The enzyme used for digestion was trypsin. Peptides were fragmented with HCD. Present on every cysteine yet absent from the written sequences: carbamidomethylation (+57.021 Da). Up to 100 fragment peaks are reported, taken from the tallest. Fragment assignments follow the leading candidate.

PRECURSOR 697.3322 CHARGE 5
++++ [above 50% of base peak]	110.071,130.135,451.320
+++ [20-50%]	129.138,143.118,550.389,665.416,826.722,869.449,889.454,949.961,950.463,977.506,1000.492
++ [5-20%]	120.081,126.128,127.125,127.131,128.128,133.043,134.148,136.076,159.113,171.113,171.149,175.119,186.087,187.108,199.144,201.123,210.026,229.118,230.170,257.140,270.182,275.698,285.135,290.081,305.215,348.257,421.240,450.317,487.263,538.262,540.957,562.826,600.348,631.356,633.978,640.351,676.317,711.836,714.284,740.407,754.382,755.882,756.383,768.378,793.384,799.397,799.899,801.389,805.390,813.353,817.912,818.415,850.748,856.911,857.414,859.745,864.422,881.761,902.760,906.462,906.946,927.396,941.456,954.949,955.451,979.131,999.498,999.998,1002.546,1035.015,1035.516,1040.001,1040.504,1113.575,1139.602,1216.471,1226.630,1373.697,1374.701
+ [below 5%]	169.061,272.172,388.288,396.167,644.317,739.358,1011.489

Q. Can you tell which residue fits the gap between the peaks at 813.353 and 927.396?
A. A residue mass of 114.043, that of asparagine (N), matches the observed gap of 114.043.

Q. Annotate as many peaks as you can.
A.
175.119,y1
272.172,y2
487.263,y4
600.348,y5
818.415,y6
889.454,y7
1002.546,y8
1139.602,y9
1226.630,y10
1373.697,y11
755.882,y12(2+)
799.397,y13(2+)
856.911,y14(2+)
949.961,y16(2+)
999.498,y17(2+)
1035.015,y18(2+)
186.087,b2
714.284,b6
813.353,b7
927.396,b8
1216.471,b10
801.389,y6-NH3
941.456,y16-NH3(2+)
169.061,b2-NH3
270.182,int(VVA)
110.071,immonium H
120.081,immonium F
133.043,immonium C(cam)
756.383,y12(2+) isotope
799.899,y13(2+) isotope
857.414,y14(2+) isotope
950.463,y16(2+) isotope
999.998,y17(2+) isotope
1000.492,y17(2+) 2nd isotope
1035.516,y18(2+) isotope
1374.701,y11 isotope

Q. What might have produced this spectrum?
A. ANEFHDVNCEVVAVSVDSHFSHLAW(diox)INTPR 90%